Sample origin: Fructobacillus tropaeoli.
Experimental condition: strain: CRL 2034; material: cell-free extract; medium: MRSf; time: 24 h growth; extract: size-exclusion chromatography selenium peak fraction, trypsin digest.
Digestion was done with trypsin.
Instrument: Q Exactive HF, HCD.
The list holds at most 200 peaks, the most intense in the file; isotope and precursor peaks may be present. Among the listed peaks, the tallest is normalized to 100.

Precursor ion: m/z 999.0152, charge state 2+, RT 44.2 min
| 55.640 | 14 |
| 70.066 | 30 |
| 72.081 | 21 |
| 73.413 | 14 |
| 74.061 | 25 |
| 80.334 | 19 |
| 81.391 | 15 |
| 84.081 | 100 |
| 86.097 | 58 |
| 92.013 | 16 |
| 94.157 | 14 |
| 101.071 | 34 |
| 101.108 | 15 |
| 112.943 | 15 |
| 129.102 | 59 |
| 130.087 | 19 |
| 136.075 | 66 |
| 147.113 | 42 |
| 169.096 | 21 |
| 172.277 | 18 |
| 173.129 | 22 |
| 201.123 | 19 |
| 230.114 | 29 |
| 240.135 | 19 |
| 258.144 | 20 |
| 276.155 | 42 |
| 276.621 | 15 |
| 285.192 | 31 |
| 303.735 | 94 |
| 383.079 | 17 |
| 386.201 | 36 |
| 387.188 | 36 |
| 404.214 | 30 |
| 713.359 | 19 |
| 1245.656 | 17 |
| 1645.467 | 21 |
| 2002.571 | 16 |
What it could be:
1) KGVTQIEEYTPAYIQEK (0.90)
Mods: none | Formula: C90H141N21O30 | Theoretical neutral mass: 1996.0153 Da | Matched intensity: 69% | Cleavages seen: 4 of 16 | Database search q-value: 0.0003 | Species: Fructobacillus tropaeoli | Observed mass: 1996.016 Da | Order not fixed by the main ion series: K1-V3, T4-I14
Assignments:
84.081,imm K-17
136.075,imm Y
129.102,y1-18
86.097,imm L/I
276.155,y2
147.113,y1
386.201,y3-18
387.188,y3-17
101.071,imm Q
285.192,b3
70.066,imm P
404.214,y3
230.114,internal TQ
74.061,imm T
173.129,internal VT-28
72.081,imm V
169.096,b2-17
258.144,y2-18
130.087,y1-17
201.123,internal VT
101.108,a1